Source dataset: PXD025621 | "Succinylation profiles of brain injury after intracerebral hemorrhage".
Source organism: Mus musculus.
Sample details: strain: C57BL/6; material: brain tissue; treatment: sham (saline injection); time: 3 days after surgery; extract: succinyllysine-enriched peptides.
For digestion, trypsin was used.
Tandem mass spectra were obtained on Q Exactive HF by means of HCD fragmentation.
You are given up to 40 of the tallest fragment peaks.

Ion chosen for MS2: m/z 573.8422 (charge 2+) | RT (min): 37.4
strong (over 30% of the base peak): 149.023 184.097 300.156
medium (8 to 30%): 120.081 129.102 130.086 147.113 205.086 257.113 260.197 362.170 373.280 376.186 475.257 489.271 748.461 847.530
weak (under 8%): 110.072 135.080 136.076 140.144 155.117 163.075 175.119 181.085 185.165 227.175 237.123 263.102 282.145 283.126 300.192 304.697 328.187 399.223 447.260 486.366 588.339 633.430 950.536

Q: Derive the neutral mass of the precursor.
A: (m/z − 1.00728) × 2 = 1145.670 Da.

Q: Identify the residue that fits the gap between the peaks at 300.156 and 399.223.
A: It works out to 99.067, which fits valine (V) (residue mass 99.068).

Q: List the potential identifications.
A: AK[Succinyl]VDFILLK
Certainty: 99%

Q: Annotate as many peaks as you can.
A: imm(F) at 120.081; y1-H2O at 129.102; y1-NH3 at 130.086; y1 at 147.113; y2 at 260.197; b2-H2O at 282.145; b2-NH3 at 283.126; b2 at 300.156; int(VDF) at 362.170; y3 at 373.280; int(DFI) at 376.186; b3 at 399.223; int(VDFI) at 475.257; y4 at 486.366; int(DFIL) at 489.271; y5 at 633.430; y6 at 748.461; y7 at 847.530

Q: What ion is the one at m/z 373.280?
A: m/z 373.280, ion y3, the last 3 residues (LLK), charge 1+.

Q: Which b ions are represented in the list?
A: b2 and b3.

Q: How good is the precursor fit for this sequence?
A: That is an error of +0.2 ppm, since the calculated m/z is 573.8421.

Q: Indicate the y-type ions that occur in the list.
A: y1, y2, y3, y4, y5, y6 and y7.